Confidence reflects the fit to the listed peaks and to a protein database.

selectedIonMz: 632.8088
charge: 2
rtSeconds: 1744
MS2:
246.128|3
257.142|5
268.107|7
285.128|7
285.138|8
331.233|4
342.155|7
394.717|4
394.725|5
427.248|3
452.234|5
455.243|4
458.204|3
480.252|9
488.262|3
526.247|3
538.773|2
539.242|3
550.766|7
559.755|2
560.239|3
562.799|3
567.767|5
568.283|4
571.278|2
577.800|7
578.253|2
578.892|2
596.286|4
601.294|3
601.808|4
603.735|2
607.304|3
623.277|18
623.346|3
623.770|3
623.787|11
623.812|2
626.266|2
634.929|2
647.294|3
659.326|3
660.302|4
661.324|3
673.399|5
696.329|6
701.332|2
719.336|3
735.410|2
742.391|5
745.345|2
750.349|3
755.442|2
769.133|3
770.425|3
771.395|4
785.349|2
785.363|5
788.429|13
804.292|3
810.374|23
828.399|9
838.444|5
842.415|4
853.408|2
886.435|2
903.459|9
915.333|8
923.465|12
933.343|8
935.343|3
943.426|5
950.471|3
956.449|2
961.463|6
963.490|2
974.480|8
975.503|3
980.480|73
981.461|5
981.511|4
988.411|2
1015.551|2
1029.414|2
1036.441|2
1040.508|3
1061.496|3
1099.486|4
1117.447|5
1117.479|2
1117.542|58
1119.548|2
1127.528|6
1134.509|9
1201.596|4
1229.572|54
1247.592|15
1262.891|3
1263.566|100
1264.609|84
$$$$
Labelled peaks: y4 (480.252); y6 +TD (696.329); y7 +N (810.374); y8 +L (923.465); y9 +G (980.480); y10 +H (1117.542); b2 +FH (285.138); b3 +G (342.155); b4 +L (455.243); b7 +NTD (785.363); b9 +AS (943.426); y5-NH3 (578.253); y10-NH3++ (550.766); a2 (257.142); a4 (427.248); prec-H2O++ (623.812); prec (1264.609)
Peptide: FHGLNTDASFR, high
Modified residues: none
Formula: C56H81N17O17
Intensity explained: 38%
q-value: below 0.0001
Protein: Phenylalanine--tRNA ligase beta subunit (pheT, A0A3M7TGJ8)
Measured neutral mass: 1263.603 Da

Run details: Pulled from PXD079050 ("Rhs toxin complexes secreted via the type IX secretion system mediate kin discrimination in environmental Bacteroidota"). Species sampled: Chryseobacterium nematophagum. The peptides come from proteins digested with trypsin. The measurements were made on timsTOF HT.